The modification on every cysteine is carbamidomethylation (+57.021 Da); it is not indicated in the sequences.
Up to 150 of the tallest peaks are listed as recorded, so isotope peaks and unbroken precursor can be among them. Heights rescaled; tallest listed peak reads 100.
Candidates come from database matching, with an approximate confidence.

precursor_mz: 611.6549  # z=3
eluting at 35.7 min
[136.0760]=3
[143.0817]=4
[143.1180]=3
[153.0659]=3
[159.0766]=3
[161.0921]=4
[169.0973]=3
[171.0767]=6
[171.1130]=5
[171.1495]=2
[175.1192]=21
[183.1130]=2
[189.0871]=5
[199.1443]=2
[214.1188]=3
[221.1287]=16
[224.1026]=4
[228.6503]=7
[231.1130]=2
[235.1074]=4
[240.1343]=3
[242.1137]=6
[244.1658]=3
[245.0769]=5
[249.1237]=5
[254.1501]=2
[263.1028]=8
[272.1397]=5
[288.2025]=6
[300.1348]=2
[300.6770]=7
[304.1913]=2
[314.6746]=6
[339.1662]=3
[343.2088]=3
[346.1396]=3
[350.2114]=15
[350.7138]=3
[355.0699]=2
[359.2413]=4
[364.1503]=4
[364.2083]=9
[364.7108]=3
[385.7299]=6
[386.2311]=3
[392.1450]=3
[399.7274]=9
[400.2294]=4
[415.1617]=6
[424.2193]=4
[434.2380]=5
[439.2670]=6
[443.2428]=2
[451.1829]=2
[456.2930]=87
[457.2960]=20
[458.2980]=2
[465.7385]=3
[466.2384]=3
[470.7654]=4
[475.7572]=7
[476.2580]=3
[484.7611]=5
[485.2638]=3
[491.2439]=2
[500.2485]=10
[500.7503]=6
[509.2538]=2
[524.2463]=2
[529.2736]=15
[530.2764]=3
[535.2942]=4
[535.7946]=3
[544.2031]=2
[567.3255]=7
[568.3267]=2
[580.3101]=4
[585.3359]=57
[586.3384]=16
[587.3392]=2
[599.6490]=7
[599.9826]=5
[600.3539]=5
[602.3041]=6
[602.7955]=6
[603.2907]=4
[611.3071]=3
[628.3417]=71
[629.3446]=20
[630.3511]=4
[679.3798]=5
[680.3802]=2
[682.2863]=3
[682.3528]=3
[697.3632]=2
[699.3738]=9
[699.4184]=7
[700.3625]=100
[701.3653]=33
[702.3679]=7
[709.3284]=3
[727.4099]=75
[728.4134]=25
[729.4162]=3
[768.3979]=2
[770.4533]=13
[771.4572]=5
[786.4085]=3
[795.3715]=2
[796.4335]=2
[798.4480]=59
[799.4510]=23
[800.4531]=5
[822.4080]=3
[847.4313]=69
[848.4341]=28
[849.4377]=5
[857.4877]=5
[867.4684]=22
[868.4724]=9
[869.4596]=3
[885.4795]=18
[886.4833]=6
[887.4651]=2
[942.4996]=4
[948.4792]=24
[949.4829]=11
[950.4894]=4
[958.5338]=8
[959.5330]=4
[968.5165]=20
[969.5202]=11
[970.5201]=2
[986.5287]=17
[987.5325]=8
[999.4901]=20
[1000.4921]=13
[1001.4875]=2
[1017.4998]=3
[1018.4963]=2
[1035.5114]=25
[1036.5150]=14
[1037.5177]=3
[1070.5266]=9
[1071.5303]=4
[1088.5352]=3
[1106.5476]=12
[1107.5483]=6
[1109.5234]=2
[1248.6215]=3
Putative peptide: SVRGEVVASTFDEPAIR, probability 99%
Elemental formula: C79H129N23O27
Theoretical neutral mass: 1831.9428 Da
Cleavages seen: 13 of 16
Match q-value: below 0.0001
Protein: Transcription termination factor Rho (rho, A0AAE5ZEC5)
Residues: 222-238
Protein's organism: Cupriavidus necator
Precursor neutral mass: 1831.943 Da
Residues the ladder does not order: S1-R3, G4-E5
Matched peaks:
143.1180  VA-CO internal
159.0766  AS internal
161.0921  ST-CO internal
169.0973  b2-H2O
171.0767  ST-H2O internal
171.1130  VA internal
171.1495  VV-CO internal
175.1192  y1
189.0871  ST internal
199.1443  VV internal
221.1287  TF-CO internal
228.6503  y4++
231.1130  TF-H2O internal
235.1074  FD-CO internal
245.0769  DE internal
249.1237  TF internal
263.1028  FD internal
288.2025  y2
314.6746  b6++
343.2088  b3
346.1396  TFD-H2O internal
359.2413  y3
364.1503  TFD internal
364.2083  b7++
364.7108  b7++ iso1
392.1450  FDE internal
399.7274  b8++
400.2294  b8++ iso1
424.2193  y7++
434.2380  b9-H2O++
439.2670  y4-NH3
443.2428  b9++
451.1829  STFD internal
456.2930  y4
457.2960  y4 iso1
458.2980  y4 iso2
465.7385  y8-H2O++
466.2384  y8-H2O++ iso1
484.7611  b10-H2O++
485.2638  b10-H2O++ iso1
509.2538  y9-H2O++
529.2736  b5
530.2764  b5 iso1
567.3255  y5-H2O
568.3267  y5-H2O iso1
585.3359  y5
586.3384  y5 iso1
587.3392  y5 iso2
628.3417  b6
629.3446  b6 iso1
630.3511  b6 iso2
682.3528  y6-H2O
699.4184  a7
700.3625  y6
701.3653  y6 iso1
702.3679  y6 iso2
727.4099  b7
728.4134  b7 iso1
729.4162  b7 iso2
770.4533  a8
771.4572  a8 iso1
798.4480  b8
799.4510  b8 iso1
800.4531  b8 iso2
847.4313  y7
848.4341  y7 iso1
849.4377  y7 iso2
857.4877  a9
867.4684  b9-H2O
868.4724  b9-H2O iso1
885.4795  b9
886.4833  b9 iso1
948.4792  y8
949.4829  y8 iso1
950.4894  y8 iso2
958.5338  a10
959.5330  a10 iso1
968.5165  b10-H2O
969.5202  b10-H2O iso1
970.5201  b10-H2O iso2
986.5287  b10
987.5325  b10 iso1
1017.4998  y9-H2O
1018.4963  y9-H2O iso1
1035.5114  y9
1036.5150  y9 iso1
1037.5177  y9 iso2
1088.5352  y10-H2O
1106.5476  y10
1107.5483  y10 iso1
1248.6215  b12

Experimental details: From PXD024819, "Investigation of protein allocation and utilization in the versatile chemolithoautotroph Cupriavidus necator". The sample is from Cupriavidus necator H16. Recorded for this sample: strain: H16 (DSM 428); genome: GCA_000009285.2; material: whole cells; setting: chemostat steady state; medium: minimal medium, ammonium limitation (fructose carbon source); dilution rate: 0.25 per hour. The protein sample was treated with trypsin for digestion. Instrument and fragmentation method: Q Exactive HF, HCD.